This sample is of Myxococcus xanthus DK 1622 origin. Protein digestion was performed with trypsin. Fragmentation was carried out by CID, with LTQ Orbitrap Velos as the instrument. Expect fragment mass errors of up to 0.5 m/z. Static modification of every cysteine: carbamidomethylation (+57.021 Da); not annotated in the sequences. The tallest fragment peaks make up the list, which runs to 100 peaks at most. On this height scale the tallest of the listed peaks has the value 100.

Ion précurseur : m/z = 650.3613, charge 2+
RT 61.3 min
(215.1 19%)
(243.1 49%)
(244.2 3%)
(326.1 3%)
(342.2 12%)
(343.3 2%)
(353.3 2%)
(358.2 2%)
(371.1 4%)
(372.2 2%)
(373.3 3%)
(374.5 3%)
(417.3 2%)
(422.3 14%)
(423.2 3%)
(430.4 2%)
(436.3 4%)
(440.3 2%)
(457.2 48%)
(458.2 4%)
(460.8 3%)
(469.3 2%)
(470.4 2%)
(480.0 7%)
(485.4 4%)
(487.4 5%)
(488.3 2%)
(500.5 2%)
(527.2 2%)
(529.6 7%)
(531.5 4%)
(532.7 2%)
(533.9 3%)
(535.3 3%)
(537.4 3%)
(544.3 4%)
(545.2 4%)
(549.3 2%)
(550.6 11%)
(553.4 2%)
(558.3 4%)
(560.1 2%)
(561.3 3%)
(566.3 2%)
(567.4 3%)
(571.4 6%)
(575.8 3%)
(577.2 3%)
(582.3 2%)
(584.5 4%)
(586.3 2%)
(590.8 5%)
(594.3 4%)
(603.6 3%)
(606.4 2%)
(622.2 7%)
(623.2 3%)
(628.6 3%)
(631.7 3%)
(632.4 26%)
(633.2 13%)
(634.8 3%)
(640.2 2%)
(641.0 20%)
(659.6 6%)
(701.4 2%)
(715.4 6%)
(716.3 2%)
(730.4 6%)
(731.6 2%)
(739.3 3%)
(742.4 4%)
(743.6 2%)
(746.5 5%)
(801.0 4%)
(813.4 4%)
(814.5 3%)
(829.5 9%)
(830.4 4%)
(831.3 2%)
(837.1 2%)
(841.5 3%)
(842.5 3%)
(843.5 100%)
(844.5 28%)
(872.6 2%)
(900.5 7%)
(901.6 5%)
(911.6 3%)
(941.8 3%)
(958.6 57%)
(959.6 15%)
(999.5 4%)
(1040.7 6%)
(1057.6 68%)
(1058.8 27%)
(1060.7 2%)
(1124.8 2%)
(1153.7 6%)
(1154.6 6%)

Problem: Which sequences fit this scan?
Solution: LEVDPSTAQVLK [very high, 99%]

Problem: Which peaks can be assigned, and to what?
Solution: 843.5 (y8), 1057.6 (y10), 958.6 (y9), 243.1 (b2), 457.2 (b4), 844.5 (y8 iso1), 215.1 (a2), 959.6 (y9 iso1), 422.3 (y8(2+)), 342.2 (b3), 1153.7 (b11), 487.4 (y4), 746.5 (y7), 813.4 (b8), 558.3 (y5), 458.2 (b4 iso1), 742.4 (b7), 469.3 (y4-H2O), 488.3 (y4 iso1)

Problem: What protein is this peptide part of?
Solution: Outer membrane lipoprotein carrier protein LolA (lolA, Q1DC93), residues 160 to 171.

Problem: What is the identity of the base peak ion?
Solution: m/z 843.5 is identified as y8, representing the last 8 residues (PSTAQVLK), charge 1+.